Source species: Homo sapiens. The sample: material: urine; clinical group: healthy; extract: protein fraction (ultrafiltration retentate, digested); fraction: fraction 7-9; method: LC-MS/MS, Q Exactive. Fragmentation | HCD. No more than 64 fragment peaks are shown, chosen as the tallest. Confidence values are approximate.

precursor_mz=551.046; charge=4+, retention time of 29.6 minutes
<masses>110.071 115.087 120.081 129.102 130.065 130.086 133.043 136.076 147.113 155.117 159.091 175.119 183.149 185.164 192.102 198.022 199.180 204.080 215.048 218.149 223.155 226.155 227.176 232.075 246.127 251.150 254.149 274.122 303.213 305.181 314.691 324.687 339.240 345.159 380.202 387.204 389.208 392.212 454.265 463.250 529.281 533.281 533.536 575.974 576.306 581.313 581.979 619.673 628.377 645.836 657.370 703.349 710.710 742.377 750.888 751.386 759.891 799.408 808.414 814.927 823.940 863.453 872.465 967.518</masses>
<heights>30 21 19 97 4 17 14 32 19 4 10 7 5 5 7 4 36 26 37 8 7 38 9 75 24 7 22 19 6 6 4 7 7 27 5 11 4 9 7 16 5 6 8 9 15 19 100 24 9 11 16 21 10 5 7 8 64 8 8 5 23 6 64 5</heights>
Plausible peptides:
- AC(cam)LLPKLDELRDEGKASSAK	0.99
Modifications: carbamidomethylation on C2; Molecular formula: C93H161N27O32S; Calculated mass: 2200.1522 Da; Bond coverage: 16 of 19; Species: Homo sapiens; Order not fixed by the main ion series: L10-D12, G14-K15
Peak annotations: 581.979 y_16+++ | 129.102 y_1-H2O+ | 232.075 b_2+ | 759.891 y_14++ | 872.465 y_16++ | 226.155 int(PK) | 199.180 int(LL-CO) | 345.159 b_3+ | 204.080 a_2+ | 246.127 int(C(cam)L-CO) | 619.673 y_17+++ | 823.940 y_15++ | 703.349 y_13++ | 274.122 int(C(cam)L) | 581.313 y_11++ | 147.113 y_1+ | 130.086 y_1-NH3+ | 463.250 y_5+ | 657.370 y_18+++ | 133.043 C(cam) immonium | 645.836 y_12++ | 387.204 int(C(cam)LL) | 710.710 y_19+++ | 392.212 y_4+ | 227.176 int(LL) | 533.536 y_19++++ isotope | 218.149 y_2+ | 751.386 y_14-H2O++ isotope | 454.265 int(PKLD) | 324.687 y_7++ | 750.888 y_14-H2O++ | 339.240 int(LPK) | 863.453 y_16-H2O++ | 305.181 y_3+ | 533.281 y_19++++ | 380.202 y_8-H2O++ | 814.927 y_15-H2O++ | 389.208 y_8++